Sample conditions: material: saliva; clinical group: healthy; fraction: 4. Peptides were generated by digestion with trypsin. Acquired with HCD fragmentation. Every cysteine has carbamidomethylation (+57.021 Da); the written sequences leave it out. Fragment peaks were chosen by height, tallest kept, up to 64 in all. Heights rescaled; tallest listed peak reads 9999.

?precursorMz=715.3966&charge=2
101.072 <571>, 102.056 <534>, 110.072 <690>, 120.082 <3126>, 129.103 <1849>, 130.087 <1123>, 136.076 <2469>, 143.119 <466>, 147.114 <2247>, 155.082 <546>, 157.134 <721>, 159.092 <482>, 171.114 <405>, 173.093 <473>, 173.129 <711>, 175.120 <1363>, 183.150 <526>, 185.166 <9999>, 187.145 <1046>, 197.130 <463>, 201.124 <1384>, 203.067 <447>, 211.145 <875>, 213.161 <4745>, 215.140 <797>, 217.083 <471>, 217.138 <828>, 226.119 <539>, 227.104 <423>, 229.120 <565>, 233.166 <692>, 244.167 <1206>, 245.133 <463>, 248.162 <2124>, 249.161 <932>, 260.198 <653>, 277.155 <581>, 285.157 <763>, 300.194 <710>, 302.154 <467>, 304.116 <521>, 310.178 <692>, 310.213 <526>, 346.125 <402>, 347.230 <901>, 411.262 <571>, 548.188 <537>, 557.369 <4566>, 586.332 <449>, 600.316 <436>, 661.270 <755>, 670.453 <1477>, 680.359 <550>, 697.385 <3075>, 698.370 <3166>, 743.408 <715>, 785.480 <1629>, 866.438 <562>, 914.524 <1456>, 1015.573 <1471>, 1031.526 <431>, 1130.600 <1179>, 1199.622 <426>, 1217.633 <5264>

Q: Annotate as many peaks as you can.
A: imm E = 102.056 | y(1)-H2O = 129.103 | y(1)-NH3 = 130.087 | y(1) = 147.114 | internal-LS-CO = 173.129 | internal-LP-CO = 183.150 | a(2) = 185.166 | internal-LS = 201.124 | internal-SN[Deamidated] = 203.067 | internal-LP = 211.145 | b(2) = 213.161 | internal-N[Deamidated]T = 217.083 | internal-DL = 229.120 | y(2) = 248.162 | b(3) = 300.194 | internal-SN[Deamidated]T = 304.116 | internal-PLV = 310.213 | internal-N[Deamidated]TE = 346.125 | y(3) = 347.230 | internal-PLVT = 411.262 | y(5) = 557.369 | y(11)-H2O++ = 600.316 | y(6) = 670.453 | y(7) = 785.480 | y(8) = 914.524 | y(9) = 1015.573 | y(10) = 1130.600 | y(11)-H2O = 1199.622 | y(11) = 1217.633

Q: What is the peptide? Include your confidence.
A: VLSN[Deamidated]TEDLPLVTK
Probability: 99%
Could also be: -

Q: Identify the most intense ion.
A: The ion a(2) gives the peak at m/z 185.166; it corresponds to the first 2 residues (VL), charge 1+, minus CO.